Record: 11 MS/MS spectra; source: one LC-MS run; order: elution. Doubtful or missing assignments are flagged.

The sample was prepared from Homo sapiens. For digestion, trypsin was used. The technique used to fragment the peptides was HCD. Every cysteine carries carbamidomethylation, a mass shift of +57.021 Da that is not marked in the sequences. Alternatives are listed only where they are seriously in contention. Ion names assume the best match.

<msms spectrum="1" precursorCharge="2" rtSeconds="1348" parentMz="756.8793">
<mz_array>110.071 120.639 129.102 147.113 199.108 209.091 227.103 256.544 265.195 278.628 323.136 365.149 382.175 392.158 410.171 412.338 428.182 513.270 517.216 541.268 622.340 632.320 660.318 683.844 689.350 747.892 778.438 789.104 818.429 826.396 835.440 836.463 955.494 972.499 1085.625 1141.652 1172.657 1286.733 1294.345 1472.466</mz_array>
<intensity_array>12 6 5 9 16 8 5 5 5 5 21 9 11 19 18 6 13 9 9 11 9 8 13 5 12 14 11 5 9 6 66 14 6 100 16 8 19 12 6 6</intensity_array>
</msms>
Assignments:
immonium H: 110.071
y1-H2O: 129.102
y1: 147.113
a2: 199.108
b2-H2O: 209.091
b2: 227.103
b3-H2O: 323.136
b4-H2O: 410.171
b4: 428.182
a5: 513.270
b5: 541.268
y5: 622.340
b6-H2O: 660.318
y13-NH3²⁺: 683.844
y8-NH3: 818.429
y8: 835.440
y9: 972.499
Sequence: EPNSLHGGVRGFDK
Probability correct: 0.90
Other contenders: -
Monoisotopic mass: 1511.7481 Da
Matched intensity: 60%
Precursor neutral mass: 1511.744 Da

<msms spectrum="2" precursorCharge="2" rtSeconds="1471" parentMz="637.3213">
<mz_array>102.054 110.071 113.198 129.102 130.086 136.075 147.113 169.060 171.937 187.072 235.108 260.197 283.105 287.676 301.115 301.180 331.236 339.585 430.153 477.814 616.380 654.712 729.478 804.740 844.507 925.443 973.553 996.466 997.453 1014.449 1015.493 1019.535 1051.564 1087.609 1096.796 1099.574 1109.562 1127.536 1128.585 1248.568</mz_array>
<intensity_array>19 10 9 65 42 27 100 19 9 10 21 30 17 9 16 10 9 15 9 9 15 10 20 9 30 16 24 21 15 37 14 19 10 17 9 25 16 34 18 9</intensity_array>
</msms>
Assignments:
a1: 102.054
y1-H2O: 129.102
y1-NH3: 130.086
y1: 147.113
b2-H2O: 169.060
b2: 187.072
y2: 260.197
b3-H2O: 283.105
b3: 301.115
y3: 331.236
b4: 430.153
y5: 616.380
b9: 1014.449
b10: 1127.536
Sequence: EGNEDIREAIK
Probability correct: 0.99
Other contenders: -
Monoisotopic mass: 1272.6310 Da
Matched intensity: 51%
Precursor neutral mass: 1272.628 Da

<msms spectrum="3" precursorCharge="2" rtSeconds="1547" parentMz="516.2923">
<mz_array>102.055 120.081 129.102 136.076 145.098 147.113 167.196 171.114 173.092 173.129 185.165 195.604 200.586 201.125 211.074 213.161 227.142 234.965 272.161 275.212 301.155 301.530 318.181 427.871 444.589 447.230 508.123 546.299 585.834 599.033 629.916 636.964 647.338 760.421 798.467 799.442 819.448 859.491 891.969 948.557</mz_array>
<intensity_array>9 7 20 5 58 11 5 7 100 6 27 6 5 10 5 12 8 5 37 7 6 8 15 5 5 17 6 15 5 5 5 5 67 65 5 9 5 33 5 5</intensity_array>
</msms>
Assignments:
immonium E: 102.055
y1-H2O: 129.102
a2: 145.098
y1: 147.113
internal AV: 171.114
b2: 173.092
internal TV-CO: 173.129
internal VI-CO: 185.165
internal TV: 201.125
internal VI: 213.161
b3: 272.161
y3-NH3: 301.155
y3: 318.181
y6: 647.338
y7: 760.421
y8: 859.491
Sequence: TAVITVENGK
Probability correct: 0.99
Other contenders: -
Monoisotopic mass: 1030.5659 Da
Matched intensity: 75%
Precursor neutral mass: 1030.570 Da

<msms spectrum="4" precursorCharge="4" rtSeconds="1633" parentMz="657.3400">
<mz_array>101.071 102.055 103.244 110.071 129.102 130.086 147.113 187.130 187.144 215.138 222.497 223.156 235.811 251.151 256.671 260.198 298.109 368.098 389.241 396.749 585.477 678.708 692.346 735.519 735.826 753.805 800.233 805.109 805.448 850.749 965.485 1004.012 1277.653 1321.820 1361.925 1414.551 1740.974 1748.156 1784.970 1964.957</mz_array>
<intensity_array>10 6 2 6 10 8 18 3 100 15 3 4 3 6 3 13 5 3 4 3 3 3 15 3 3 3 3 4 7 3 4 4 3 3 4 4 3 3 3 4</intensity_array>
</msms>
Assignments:
immonium Q: 101.071
immonium E: 102.055
immonium H: 110.071
y1-H2O: 129.102
y1-NH3: 130.086
y1: 147.113
a2: 187.144
b2: 215.138
y2: 260.198
y3: 389.241
y6: 692.346
Sequence: TIQANLSRQRVEHQCLSSEELK
Probability correct: 0.60
Other contenders: -
Precursor neutral mass: 2625.331 Da

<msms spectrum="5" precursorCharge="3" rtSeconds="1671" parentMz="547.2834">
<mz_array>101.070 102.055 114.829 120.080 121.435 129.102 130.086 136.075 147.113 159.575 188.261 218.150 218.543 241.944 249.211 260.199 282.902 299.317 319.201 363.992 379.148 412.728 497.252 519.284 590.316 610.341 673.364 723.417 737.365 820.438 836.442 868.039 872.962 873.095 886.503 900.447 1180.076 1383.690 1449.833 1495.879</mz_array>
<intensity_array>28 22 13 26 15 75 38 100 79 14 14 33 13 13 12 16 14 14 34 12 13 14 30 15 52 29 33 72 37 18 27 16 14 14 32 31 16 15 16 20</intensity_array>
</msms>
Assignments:
a1: 101.070
immonium E: 102.055
y1-H2O: 129.102
y1-NH3: 130.086
immonium Y: 136.075
y1: 147.113
y2: 218.150
y3: 319.201
b4-NH3: 497.252
y5: 519.284
y6: 590.316
b5-NH3: 610.341
b6-NH3: 723.417
Sequence: QTQRILYM[Oxidation]AAETAK
Probability correct: 0.90
Other contenders: -
Monoisotopic mass: 1638.8399 Da
Matched intensity: 55%
Precursor neutral mass: 1638.828 Da

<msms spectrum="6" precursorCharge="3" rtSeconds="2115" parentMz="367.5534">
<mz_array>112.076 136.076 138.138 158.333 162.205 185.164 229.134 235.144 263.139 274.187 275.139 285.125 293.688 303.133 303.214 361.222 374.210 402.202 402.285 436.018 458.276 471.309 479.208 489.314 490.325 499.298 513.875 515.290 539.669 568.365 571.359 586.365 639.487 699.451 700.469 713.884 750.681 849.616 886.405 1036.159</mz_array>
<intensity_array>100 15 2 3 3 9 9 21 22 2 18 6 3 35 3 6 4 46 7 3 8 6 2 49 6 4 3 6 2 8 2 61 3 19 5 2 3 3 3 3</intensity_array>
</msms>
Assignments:
a1: 112.076
immonium Y: 136.076
internal YV-CO: 235.144
internal YV: 263.139
a2: 275.139
b2-H2O: 285.125
y5²⁺: 293.688
b2: 303.133
y2: 303.214
a3: 374.210
b3: 402.202
y3: 402.285
y4-H2O: 471.309
y4: 489.314
b4: 515.290
y5-H2O: 568.365
y5: 586.365
y6: 699.451
Sequence: [Acetyl]-PYVLPSVRK
Probability correct: 0.99
Other contenders: -
Monoisotopic mass: 1099.6390 Da
Matched intensity: 83%
Precursor neutral mass: 1099.638 Da

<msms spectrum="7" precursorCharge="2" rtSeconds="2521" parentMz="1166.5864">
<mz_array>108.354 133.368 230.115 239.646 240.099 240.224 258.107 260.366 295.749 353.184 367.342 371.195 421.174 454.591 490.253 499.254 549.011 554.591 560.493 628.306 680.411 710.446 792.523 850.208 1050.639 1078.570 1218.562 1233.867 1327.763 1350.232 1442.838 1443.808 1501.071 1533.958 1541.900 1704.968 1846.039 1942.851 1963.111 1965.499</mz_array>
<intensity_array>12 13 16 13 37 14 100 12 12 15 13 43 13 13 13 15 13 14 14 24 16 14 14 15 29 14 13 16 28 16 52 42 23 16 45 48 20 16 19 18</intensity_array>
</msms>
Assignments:
a2: 230.115
b2-H2O: 240.099
b2: 258.107
b3-H2O: 353.184
b3: 371.195
internal QEY: 421.174
b4: 499.254
b5: 628.306
Sequence: [Acetyl]-SQIQEYVDYNGGAGVQHIALK
Probability correct: 0.60
Other contenders: -
Precursor neutral mass: 2331.158 Da

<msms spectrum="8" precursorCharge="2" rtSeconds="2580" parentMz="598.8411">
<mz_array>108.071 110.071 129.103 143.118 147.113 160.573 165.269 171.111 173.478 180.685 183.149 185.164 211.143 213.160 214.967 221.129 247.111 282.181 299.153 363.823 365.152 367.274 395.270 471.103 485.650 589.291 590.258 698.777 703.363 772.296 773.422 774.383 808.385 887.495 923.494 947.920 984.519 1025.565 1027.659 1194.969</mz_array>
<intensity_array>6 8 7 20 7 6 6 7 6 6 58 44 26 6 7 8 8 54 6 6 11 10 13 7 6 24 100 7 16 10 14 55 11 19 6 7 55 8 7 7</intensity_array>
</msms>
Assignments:
y1-H2O: 129.103
y1: 147.113
a2: 185.164
b2: 213.160
internal PLA: 282.181
y5: 590.258
y7: 774.383
y9: 984.519
Sequence: VIPLAIPQ[Deamidated]CGK
Probability correct: 0.90
Other contenders: -
Monoisotopic mass: 1195.6635 Da
Matched intensity: 47%
Precursor neutral mass: 1195.668 Da

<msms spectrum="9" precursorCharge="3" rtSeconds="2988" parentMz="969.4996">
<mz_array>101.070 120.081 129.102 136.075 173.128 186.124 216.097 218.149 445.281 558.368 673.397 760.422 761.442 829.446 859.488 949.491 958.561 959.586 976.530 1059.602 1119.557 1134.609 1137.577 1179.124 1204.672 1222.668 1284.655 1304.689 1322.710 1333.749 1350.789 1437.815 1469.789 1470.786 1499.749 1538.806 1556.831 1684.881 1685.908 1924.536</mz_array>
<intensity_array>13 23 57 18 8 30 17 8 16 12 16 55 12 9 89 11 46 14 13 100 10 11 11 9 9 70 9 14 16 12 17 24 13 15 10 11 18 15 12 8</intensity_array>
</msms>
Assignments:
immonium Q: 101.070
immonium F: 120.081
y1-H2O: 129.102
immonium Y: 136.075
b2: 186.124
internal SQ: 216.097
y2: 218.149
y4: 445.281
y5: 558.368
y6: 673.397
y7: 760.422
b7: 829.446
y8: 859.488
y9: 958.561
y10: 1059.602
y11-H2O: 1204.672
y11: 1222.668
Sequence: GKPVYHFFGTSTFSQYTVVSDINLAK
Probability correct: 0.90
Other contenders: -
Monoisotopic mass: 2905.4650 Da
Matched intensity: 67%
Precursor neutral mass: 2905.477 Da

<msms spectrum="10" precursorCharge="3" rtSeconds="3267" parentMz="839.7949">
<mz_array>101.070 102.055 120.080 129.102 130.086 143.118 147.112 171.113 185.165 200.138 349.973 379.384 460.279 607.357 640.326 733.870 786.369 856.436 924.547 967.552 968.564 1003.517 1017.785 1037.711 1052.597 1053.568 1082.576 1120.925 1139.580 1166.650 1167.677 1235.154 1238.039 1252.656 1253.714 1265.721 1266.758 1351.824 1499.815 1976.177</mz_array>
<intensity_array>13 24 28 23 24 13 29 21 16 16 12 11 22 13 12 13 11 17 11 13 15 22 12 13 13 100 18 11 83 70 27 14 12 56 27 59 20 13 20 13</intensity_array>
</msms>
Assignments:
immonium E: 102.055
immonium F: 120.080
y1-H2O: 129.102
y1-NH3: 130.086
a2: 143.118
y1: 147.112
b2: 171.113
y4: 460.279
y5: 607.357
b10: 1053.568
y11: 1139.580
b11: 1166.650
y12: 1252.656
b12: 1265.721
Sequence: GILERLNAGEIVIGDGGFVFALEK
Probability correct: 0.90
Other contenders: -
Monoisotopic mass: 2516.3639 Da
Matched intensity: 59%
Precursor neutral mass: 2516.363 Da

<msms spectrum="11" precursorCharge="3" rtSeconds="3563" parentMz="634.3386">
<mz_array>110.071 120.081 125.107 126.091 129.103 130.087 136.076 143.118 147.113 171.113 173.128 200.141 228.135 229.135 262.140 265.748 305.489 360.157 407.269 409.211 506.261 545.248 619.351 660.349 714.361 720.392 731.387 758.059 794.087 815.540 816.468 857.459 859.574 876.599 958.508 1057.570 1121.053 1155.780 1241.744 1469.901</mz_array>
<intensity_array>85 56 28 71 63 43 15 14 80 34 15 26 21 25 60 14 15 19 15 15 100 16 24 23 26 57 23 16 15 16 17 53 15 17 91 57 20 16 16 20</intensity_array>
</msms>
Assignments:
immonium H: 110.071
immonium F: 120.081
y1-H2O: 129.103
y1-NH3: 130.087
a1: 143.118
y1: 147.113
b1: 171.113
internal NL-CO: 200.141
internal NL: 228.135
y2: 262.140
internal PFD: 360.157
y3: 409.211
y4: 506.261
y5: 619.351
y6: 720.392
y7: 857.459
y8: 958.508
y9: 1057.570
Sequence: [Acetyl]-KFNLDALVTHTLPFDK
Probability correct: 0.90
Other contenders: -
Monoisotopic mass: 1900.0094 Da
Matched intensity: 67%
Precursor neutral mass: 1899.994 Da